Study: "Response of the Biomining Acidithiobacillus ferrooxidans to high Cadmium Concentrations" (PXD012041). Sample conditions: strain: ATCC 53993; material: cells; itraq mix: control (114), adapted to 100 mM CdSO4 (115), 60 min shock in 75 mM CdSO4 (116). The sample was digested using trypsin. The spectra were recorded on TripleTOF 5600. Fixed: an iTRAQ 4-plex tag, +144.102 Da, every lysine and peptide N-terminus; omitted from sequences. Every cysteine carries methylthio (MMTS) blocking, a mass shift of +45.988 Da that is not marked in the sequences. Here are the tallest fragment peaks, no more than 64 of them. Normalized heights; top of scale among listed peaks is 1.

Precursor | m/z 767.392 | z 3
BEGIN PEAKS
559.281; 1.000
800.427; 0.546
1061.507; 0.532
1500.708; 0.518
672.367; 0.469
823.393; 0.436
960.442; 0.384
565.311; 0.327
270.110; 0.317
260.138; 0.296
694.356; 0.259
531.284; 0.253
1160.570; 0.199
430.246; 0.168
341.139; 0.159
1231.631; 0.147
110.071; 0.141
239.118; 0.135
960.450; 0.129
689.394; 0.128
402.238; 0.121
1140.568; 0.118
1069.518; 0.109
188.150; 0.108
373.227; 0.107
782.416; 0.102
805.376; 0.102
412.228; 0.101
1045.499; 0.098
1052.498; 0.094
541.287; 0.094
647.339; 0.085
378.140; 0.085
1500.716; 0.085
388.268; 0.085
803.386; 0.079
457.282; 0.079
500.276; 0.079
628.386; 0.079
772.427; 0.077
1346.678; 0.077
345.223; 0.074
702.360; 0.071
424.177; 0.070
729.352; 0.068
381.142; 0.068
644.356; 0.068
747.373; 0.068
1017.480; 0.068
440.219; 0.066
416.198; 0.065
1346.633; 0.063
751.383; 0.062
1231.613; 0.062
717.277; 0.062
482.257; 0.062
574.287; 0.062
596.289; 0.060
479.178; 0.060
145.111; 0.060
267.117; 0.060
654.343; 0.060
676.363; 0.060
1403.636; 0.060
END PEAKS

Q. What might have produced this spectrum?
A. DLGELQPGDAVTHEEYGIGR
Posterior probability: 0.90
Other possibilities: none found

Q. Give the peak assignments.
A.
imm(H) 110.071
cleaved tag 145.111
b1 260.138
PGD internal 270.110
y3 345.223
b2 373.227
y4 402.238
b3-H2O 412.228
b3 430.246
EEYG internal 479.178
b4 559.281
y5 565.311
b5 672.367
y6 694.356
a6 772.427
b6-H2O 782.416
b6 800.427
y7-H2O 805.376
y7 823.393
y8 960.450
b9-NH3 1052.498
y9 1061.507
b9 1069.518
b10 1140.568
y10 1160.570
y11 1231.613
y12 1346.633
y13 1403.636
y14 1500.708

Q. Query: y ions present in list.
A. y3, y4, y5, y6, y7, y8, y9, y10, y11, y12, y13 and y14.

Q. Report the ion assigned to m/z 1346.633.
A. The peak at m/z 1346.633 is the ion y12, which here means the last 12 residues (DAVTHEEYGIGR), charge 1+.

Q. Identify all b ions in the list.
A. b1, b2, b3, b4, b5, b6, b9 and b10.

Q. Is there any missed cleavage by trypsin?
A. Zero missed sites.